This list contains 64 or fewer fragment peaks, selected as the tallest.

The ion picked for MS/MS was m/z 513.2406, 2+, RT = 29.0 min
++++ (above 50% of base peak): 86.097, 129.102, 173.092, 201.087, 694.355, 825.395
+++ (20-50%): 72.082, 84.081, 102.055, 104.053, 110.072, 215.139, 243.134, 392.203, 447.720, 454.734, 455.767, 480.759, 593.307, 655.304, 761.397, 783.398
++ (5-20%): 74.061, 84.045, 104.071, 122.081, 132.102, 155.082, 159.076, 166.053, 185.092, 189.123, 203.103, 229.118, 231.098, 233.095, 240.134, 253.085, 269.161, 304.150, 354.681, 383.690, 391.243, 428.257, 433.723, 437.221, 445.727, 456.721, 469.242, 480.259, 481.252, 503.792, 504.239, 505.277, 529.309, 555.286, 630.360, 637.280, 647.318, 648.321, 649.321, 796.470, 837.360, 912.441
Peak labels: 72.082: immonium V, 74.061: immonium T, 84.045: immonium E-H2O, 102.055: immonium E, 104.053: immonium M, 173.092: a2, 189.123: y2, 201.087: b2, 504.239: p-H2O^2, 529.309: y5-CH4SO, 593.307: y5, 630.360: y6-CH4SO, 694.355: y6, 761.397: y7-CH4SO, 825.395: y7, 837.360: b7
Peptide: AEMTTRM(ox)VA
P(correct): 99%
PTMs: oxidation on M7
Formula: C40H72N12O15S2
Calculated monoisotopic mass: 1024.4682 Da
Share of listed intensity explained: 38%
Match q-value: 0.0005
Another precursor seems to contribute: IEKGEAEHL/2 at m/z 513.27, with 132.102: y1, 243.134: b2, 269.161: y2, 469.242: y4, 655.304: y6, 783.398: y7, 912.441: y8

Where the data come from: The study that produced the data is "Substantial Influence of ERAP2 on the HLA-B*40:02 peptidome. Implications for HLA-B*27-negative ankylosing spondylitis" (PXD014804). The material is from Homo sapiens. Experimental condition: strain: HMy2.C1R transfected with HLA-B*40:02; material: B lymphoblastoid cells; extract: HLA class I-bound peptides (W6/32 immunoaffinity, acid elution). Protease: none. Acquisition details: instrument Q Exactive, fragmentation HCD.